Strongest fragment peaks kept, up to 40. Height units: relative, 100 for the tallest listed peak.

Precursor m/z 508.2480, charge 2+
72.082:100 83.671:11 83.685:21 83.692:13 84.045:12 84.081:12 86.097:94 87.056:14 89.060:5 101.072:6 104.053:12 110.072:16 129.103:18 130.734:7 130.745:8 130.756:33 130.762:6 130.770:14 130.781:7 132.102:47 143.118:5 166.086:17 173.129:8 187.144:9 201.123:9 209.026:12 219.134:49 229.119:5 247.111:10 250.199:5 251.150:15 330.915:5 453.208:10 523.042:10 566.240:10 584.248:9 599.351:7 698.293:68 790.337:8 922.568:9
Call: HLDSMNVSL - confident
Modifications: none
Formula: C42H70N12O15S
Calculated monoisotopic mass: 1014.4804 Da
Precursor mass error: +1.0 ppm
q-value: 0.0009
Protein match: Intermembrane lipid transfer protein VPS13C (VPS13C, Q709C8)
Residues: 1347-1355
Observed mass: 1014.481 Da
Residues whose order the peaks leave open: H1-L2, D3-S4
Peak assignments: 72.08 = immonium V, 86.10 = immonium L/I, 87.06 = immonium N, 104.05 = immonium M, 110.07 = immonium H, 132.10 = y1, 201.12 = y2-H2O, 219.13 = y2, 229.12 = int. LD, 251.15 = b2, 453.21 = b4, 566.24 = b5-H2O, 584.25 = b5, 698.29 = b6

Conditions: This sample is of Homo sapiens origin. Sample details: material: leukemic blasts; clinical group: acute myeloid leukemia; extract: MHC class I peptides. The peptides were not produced by a protease digestion step. Note that the instrument was Q Exactive HF.